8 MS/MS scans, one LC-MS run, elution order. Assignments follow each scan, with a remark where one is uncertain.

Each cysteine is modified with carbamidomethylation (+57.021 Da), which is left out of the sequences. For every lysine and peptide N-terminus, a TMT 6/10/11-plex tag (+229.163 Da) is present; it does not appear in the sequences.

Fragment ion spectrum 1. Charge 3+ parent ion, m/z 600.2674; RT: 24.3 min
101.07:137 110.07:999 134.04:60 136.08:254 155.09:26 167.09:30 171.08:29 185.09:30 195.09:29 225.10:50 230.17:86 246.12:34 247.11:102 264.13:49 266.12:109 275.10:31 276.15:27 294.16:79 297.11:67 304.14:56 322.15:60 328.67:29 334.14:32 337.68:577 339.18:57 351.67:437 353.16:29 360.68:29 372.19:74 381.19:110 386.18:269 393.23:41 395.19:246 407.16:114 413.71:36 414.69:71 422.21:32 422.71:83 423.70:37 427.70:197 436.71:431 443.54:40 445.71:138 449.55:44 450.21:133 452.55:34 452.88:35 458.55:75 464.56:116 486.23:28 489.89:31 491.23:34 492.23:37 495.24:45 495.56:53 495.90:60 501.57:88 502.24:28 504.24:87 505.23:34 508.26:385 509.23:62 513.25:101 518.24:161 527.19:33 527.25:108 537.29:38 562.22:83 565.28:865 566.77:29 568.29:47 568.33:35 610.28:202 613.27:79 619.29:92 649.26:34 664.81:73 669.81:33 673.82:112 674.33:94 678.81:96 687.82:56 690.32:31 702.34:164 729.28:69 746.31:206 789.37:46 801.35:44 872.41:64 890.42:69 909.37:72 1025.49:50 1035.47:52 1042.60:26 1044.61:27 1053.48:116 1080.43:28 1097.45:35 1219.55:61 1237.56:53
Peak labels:
134.04	y1
297.11	y2
562.22	y4
649.26	y5
746.31	y6
909.37	y7
1097.45	y9
393.23	b1
508.26	b2
565.28	b3
702.34	b4
351.67	b4^2
789.37	b5
395.19	b5^2
890.42	b6
445.71	b6^2
1053.48	b7
527.25	b7^2
1237.56	b9
619.29	b9^2
687.82	b10^2
407.16	y3-H2O
729.28	y6-NH3
1080.43	y9-NH3
386.18	b5-H2O^2
872.41	b6-H2O
436.71	b6-H2O^2
1035.47	b7-H2O
518.24	b7-H2O^2
566.77	b8-H2O^2
1219.55	b9-H2O
610.28	b9-H2O^2
678.81	b10-H2O^2
537.29	a3
1025.49	a7
167.09	int(GH-CO)
185.09	int(PS)
195.09	int(GH)
225.10	int(HS)
266.12	int(HQ)
304.14	int(PSH-H2O)
322.15	int(PSH)
353.16	int(SHQ)
450.21	int(PSHQ)
613.27	int(PSHQY)
101.07	Imm-Q
110.07	Imm-H
136.08	Imm-Y
230.17	tag ion
Proposed peptides: {"YDGHSTYPSHQYD": "99%"}

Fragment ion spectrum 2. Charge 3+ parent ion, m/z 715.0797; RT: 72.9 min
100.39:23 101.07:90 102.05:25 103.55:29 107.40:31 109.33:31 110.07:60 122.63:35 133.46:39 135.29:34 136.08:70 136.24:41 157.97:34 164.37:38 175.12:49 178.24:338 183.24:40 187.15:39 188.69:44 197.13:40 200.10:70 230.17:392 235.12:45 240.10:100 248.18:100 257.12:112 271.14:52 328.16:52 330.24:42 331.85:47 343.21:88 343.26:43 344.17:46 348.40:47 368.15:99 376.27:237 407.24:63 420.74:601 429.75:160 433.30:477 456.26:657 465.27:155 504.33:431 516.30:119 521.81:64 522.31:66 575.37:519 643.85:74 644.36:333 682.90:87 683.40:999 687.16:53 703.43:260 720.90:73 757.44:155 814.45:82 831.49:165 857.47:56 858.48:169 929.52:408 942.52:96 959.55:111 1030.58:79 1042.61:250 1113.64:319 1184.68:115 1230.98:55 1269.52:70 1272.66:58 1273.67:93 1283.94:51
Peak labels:
376.27	y1
433.30	y2
504.33	y3
575.37	y4
703.43	y5
831.49	y6
959.55	y7
1030.58	y8
516.30	b3
644.36	b4
757.44	b5
858.48	b6
929.52	b7
1042.61	b8
1113.64	b9
1184.68	b10
942.52	y7-NH3
330.24	a1
200.10	int(AQ)
257.12	int(QQ)
271.14	int(AAQ)
328.16	int(AQQ)
101.07	Imm-Q
230.17	tag ion
Proposed peptides: {"QSAQLTALAAQQQAAGK": "99%"}

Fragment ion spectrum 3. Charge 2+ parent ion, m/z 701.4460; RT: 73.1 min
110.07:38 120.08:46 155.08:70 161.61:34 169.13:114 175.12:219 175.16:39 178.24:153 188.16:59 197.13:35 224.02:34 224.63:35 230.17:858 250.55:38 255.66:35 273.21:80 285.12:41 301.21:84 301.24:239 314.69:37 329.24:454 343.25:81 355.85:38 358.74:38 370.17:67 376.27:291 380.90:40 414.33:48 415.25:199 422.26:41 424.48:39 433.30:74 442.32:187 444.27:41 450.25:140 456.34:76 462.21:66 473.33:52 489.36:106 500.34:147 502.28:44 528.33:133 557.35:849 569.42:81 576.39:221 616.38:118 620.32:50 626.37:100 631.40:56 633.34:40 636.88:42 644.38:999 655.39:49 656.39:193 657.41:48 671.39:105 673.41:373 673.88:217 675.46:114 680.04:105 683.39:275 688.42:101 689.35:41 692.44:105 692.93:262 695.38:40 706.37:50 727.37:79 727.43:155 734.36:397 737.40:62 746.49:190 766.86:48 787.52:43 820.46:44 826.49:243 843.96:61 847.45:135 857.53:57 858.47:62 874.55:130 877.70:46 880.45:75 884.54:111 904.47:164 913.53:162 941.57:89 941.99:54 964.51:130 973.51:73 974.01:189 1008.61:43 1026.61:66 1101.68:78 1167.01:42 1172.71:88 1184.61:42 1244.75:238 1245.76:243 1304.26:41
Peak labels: -
Proposed peptides: not identified

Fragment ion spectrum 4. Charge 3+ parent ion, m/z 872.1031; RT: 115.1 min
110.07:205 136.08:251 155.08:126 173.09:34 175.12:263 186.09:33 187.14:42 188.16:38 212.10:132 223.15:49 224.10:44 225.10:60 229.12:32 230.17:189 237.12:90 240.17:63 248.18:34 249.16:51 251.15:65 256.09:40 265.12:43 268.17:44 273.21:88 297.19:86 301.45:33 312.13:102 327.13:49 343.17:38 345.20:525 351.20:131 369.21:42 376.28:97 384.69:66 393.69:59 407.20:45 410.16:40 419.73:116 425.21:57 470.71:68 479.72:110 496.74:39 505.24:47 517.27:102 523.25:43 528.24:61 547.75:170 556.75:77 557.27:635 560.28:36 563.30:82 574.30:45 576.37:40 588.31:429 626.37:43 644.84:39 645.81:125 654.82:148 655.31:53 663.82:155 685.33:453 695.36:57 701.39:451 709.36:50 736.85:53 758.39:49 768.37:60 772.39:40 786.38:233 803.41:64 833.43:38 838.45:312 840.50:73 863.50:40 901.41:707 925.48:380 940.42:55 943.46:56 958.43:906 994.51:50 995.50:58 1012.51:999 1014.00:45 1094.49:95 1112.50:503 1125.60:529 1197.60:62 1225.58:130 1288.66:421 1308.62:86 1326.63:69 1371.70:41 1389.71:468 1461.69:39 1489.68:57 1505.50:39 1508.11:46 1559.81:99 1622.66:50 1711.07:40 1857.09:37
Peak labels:
175.12	y1
517.27	y4
588.31	y5
701.39	y6
351.20	y6^2
838.45	y7
419.73	y7^2
925.48	y8
1012.51	y9
1125.60	y10
563.30	y10^2
1288.66	y11
644.84	y11^2
1389.71	y12
695.36	y12^2
1559.81	y14
345.20	b1
557.27	b3
685.33	b4
786.38	b5
901.41	b6
958.43	b7
1112.50	b9
1225.58	b10
1326.63	b11
1014.00	b17^2
994.51	y9-H2O
995.50	y9-NH3
1371.70	y12-H2O
768.37	b5-H2O
940.42	b7-H2O
1094.49	b9-H2O
1308.62	b11-H2O
758.39	a5
155.08	int(GP)
186.09	int(AN)
212.10	int(GPG)
223.15	int(HI-CO)
225.10	int(SH)
229.12	int(VE)
237.12	int(TY-CO)
251.15	int(HI)
265.12	int(TY)
268.17	int(PGL)
312.13	int(SSH)
327.13	int(DGPG)
369.21	int(PGLT)
425.21	int(LSSH)
110.07	Imm-H
136.08	Imm-Y
230.17	tag ion
Proposed peptides: {"DPDQTDGPGLTYLSSHIANVER": "99%"}

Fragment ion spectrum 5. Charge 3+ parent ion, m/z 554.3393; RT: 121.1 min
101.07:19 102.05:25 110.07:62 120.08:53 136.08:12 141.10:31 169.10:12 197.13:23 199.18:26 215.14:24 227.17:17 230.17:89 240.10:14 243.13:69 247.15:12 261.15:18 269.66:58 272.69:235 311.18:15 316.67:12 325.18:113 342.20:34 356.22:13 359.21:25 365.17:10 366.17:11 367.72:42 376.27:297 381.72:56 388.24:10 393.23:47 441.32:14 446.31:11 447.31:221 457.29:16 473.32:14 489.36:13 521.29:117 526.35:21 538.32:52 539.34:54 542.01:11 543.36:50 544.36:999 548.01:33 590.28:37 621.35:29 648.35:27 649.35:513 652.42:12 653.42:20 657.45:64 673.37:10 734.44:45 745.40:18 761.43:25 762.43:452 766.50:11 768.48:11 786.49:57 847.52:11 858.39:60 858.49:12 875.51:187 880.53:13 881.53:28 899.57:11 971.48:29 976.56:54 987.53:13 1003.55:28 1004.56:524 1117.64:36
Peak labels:
376.27	y1
473.32	y2
544.36	y3
272.69	y3^2
657.45	y4
393.23	b1
1004.56	b7
1117.64	b8
526.35	y3-H2O
987.53	b7-NH3
976.56	a7
141.10	int(AP-CO)
169.10	int(AP)
199.18	int(IL-CO)
215.14	int(EI-CO)
227.17	int(IL)
243.13	int(EI)
356.22	int(EIL)
102.05	Imm-E
136.08	Imm-Y
230.17	tag ion
Proposed peptides: {"YEILAANIAPK": "25%"}

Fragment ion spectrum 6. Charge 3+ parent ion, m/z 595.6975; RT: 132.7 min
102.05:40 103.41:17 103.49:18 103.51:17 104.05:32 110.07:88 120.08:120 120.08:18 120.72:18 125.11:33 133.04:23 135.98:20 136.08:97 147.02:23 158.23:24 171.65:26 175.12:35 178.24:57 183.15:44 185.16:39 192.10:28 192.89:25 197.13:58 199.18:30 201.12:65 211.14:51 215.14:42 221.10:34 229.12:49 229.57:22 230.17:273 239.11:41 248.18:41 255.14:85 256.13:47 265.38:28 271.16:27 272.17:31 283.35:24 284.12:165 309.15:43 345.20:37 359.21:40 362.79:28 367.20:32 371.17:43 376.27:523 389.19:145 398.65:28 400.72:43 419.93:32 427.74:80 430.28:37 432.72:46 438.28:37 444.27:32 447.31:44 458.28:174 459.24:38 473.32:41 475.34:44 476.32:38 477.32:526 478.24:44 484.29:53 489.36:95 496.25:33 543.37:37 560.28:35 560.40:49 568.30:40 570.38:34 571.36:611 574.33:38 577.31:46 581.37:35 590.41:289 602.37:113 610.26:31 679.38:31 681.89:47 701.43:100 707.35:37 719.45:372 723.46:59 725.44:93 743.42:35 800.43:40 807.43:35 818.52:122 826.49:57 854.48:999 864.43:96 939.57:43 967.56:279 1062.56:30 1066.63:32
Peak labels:
376.27	y1
477.32	y2
590.41	y3
719.45	y4
818.52	y5
359.21	b1
458.28	b2
571.36	b3
725.44	b5
854.48	b6
967.56	b7
1066.63	b8
701.43	y4-H2O
430.28	a2
543.37	a3
826.49	a6
939.57	a7
183.15	int(LP-CO)
197.13	int(IT-H2O)
201.12	int(VE-CO)
211.14	int(LP)
215.14	int(IT)
229.12	int(VE)
284.12	int(PGE)
102.05	Imm-E
230.17	tag ion
Proposed peptides: {"EVLPGEIVEITK": "99%"}

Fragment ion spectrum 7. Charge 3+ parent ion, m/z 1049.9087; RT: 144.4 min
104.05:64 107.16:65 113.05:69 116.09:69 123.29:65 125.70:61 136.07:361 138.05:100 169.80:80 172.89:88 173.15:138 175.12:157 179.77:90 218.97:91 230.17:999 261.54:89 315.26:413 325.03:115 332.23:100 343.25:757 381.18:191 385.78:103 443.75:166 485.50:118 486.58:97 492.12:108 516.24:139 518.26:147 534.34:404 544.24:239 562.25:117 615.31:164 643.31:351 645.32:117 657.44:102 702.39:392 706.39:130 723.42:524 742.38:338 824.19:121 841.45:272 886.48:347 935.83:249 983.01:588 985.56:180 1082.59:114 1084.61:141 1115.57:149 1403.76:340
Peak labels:
175.12	y1
534.34	y4
706.39	y6
702.39	y10^2
983.01	y15^2
935.83	y23^3
343.25	b1
723.42	b5
886.48	b6
985.56	b7
1084.61	b8
315.26	a1
381.18	int(PPGE)
544.24	int(PPGEY)
562.25	int(PSTFE)
643.31	int(PPGEYV)
645.32	int(PGEYVV)
136.07	Imm-Y
230.17	tag ion
Proposed peptides: {"LPPGEYVVVPSTFEPNKEGDFVLR": "90%"}

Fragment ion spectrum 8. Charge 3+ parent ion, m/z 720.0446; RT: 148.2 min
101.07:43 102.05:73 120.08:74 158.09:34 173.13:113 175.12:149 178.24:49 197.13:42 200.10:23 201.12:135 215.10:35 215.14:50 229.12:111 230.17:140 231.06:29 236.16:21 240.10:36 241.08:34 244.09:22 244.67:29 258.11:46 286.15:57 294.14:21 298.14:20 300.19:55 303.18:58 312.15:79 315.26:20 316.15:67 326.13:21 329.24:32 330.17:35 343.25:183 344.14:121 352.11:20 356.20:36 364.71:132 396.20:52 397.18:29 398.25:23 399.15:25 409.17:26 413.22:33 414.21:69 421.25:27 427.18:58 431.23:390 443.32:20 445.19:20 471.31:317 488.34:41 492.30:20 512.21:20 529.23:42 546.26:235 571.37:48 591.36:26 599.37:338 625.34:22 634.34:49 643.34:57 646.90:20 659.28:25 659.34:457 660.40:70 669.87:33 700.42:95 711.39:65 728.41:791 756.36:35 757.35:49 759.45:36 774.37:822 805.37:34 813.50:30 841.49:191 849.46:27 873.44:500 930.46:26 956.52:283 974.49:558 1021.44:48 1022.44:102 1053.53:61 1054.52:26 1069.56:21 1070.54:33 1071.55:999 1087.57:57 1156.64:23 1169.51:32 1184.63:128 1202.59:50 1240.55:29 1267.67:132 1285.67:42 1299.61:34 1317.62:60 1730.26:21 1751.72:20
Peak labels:
175.12	y1
303.18	y2
431.23	y3
546.26	y4
659.34	y5
774.37	y6
873.44	y7
974.49	y8
1087.57	y9
1202.59	y10
1317.62	y11
343.25	b1
471.31	b2
599.37	b3
728.41	b4
841.49	b5
956.52	b6
1071.55	b7
1184.63	b8
1285.67	b9
158.09	y1-NH3
286.15	y2-NH3
413.22	y3-H2O
414.21	y3-NH3
529.23	y4-NH3
756.36	y6-H2O
757.35	y6-NH3
1069.56	y9-H2O
1070.54	y9-NH3
1299.61	y11-H2O
711.39	b4-NH3
1053.53	b7-H2O
1054.52	b7-NH3
1267.67	b9-H2O
315.26	a1
443.32	a2
571.37	a3
700.42	a4
813.50	a5
1156.64	a8
173.13	int(TV-CO)
197.13	int(LT-H2O)
201.12	int(TV)
215.10	int(VD)
215.14	int(LT)
229.12	int(LD)
231.06	int(DD)
240.10	int(QE-H2O)
244.09	int(DQ)
258.11	int(QE)
298.14	int(TVD-H2O)
312.15	int(DLT-H2O)
316.15	int(TVD)
330.17	int(DLT)
344.14	int(LDD)
445.19	int(DDLT)
101.07	Imm-Q
102.05	Imm-E
230.17	tag ion
Proposed peptides: {"LQQELDDLTVDLDQQR": "99%"}

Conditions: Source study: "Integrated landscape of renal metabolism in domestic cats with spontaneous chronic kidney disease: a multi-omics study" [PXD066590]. The sample was sourced from Felis catus. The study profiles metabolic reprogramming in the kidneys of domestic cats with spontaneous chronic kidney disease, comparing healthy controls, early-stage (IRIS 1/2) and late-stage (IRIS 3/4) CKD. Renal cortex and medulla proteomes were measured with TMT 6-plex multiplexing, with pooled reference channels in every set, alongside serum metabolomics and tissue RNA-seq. Tissue bead-beaten in RIPA, spiked with beta-lactoglobulin, reduced, alkylated, acetone precipitated, trypsin/Lys-C digested, TMT 6-plex labelled, pooled, RP and SCX cleaned; nanoLC-MS/MS on Orbitrap Fusion Lumos, three injections per TMT set. Recorded for this sample: material: kidney cortex. Protease used: trypsin. Mass spectrometer used: Orbitrap Fusion Lumos.